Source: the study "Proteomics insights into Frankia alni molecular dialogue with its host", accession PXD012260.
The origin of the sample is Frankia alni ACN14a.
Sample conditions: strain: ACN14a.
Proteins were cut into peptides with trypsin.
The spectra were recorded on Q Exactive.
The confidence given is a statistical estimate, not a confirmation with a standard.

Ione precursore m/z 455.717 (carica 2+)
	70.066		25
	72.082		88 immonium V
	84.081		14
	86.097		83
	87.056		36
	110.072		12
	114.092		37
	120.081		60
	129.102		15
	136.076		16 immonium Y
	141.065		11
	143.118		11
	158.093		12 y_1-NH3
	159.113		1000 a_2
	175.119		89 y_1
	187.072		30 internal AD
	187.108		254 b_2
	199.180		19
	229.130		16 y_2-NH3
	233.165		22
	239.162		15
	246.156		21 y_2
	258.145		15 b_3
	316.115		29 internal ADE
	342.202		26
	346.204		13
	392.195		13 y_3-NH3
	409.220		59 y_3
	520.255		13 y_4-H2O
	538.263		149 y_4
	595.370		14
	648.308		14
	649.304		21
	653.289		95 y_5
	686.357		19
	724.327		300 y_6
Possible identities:
* SVADEYAR: very high, 99%
Modified residues: none; Calculated monoisotopic mass: 909.4192 Da; Taxon: Frankia alni; Order not shown by the fragments: S1-V2